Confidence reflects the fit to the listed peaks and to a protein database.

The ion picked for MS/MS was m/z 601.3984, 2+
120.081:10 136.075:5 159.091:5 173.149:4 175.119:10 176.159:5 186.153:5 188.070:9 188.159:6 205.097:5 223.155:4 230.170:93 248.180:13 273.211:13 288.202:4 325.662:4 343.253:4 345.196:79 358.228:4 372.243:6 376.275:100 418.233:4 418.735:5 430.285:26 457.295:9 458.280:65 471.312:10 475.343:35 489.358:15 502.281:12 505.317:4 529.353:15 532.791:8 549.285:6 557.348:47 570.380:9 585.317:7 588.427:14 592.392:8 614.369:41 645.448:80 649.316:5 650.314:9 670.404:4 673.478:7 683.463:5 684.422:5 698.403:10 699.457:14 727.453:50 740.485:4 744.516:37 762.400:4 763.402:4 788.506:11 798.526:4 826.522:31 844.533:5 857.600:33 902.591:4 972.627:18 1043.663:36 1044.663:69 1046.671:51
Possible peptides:
#1 (tmt)-DLVGLVK(tmt), probability 99%
Calculated monoisotopic mass: 1200.7848 Da; Precursor mass error: -2.1 ppm; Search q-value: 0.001; Species: Drosophila melanogaster
Peak annotations: whole tag = 230.170 | b1 = 345.196 | y1 = 376.275 | a2 = 430.285 | b2 = 458.280 | y2 = 475.343 | a3 = 529.353 | b3 = 557.348 | y3 = 588.427 | prec-H2O²⁺ = 592.392 | b4 = 614.369 | y4 = 645.448 | a5 = 699.457 | b5 = 727.453 | y5 = 744.516 | a6 = 798.526 | b6 = 826.522 | y6 = 857.600

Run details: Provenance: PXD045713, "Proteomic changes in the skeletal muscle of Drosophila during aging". Sample from Drosophila melanogaster. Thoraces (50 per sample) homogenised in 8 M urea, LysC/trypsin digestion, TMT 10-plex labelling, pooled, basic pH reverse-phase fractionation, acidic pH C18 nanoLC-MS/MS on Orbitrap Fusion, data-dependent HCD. Experimental condition: run type: fraction series; strain: w1118; material: thorax (skeletal muscle), male; mixed conditions: age 1 week and 8 weeks; fraction: 2. Cleaved with trypsin. Instrument: Orbitrap Fusion (fragmentation by HCD).